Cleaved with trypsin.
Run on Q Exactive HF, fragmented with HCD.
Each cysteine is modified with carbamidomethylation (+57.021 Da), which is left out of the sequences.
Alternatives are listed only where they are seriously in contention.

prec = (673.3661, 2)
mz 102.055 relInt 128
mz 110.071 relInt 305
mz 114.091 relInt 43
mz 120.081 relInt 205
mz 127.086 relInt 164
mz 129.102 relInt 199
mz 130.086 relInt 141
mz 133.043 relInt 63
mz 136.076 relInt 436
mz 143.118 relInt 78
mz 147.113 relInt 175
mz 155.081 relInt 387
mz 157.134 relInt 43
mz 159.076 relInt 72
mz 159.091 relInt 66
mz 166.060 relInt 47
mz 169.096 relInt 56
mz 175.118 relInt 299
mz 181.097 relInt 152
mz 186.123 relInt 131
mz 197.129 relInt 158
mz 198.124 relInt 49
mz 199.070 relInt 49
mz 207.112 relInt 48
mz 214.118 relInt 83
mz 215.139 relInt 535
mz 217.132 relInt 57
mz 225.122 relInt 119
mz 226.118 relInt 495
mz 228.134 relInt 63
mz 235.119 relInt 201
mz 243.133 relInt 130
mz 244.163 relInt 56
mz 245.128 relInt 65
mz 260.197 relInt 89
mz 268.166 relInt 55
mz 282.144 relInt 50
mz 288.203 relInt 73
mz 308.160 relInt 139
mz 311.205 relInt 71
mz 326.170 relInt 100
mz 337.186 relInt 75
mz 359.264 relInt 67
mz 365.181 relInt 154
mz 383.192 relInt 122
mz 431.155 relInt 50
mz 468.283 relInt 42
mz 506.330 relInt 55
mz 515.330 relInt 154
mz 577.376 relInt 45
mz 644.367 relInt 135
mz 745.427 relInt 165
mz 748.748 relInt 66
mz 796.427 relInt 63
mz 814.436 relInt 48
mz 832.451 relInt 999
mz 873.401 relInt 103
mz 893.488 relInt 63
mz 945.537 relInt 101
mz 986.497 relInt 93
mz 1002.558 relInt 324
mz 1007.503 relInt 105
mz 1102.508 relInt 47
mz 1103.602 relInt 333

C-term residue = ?
R (arginine).

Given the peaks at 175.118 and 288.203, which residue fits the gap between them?
The gap comes to 113.085. The residue that fits is leucine or isoleucine (L/I), residue mass 113.084.

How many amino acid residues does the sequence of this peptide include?
12 residues in total.

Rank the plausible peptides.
{"ELTGISTENIIR": 0.90}

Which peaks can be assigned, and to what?
175.118 is y1; 288.203 is y2; 515.330 is y4; 644.367 is y5; 745.427 is y6; 832.451 is y7; 945.537 is y8; 1002.558 is y9; 1103.602 is y10; 243.133 is b2; 814.436 is y7-18; 225.122 is b2-18; 326.170 is b3-18; 383.192 is b4-18; 102.055 is a1; 215.139 is a2; 159.076 is int TG; 228.134 is int NI

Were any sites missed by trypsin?
No site was missed.

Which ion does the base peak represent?
m/z 832.451 is y7: the last 7 residues (STENIIR), charge 1+.

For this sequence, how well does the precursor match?
The m/z calculates to 673.3697, so the error is -5.4 ppm.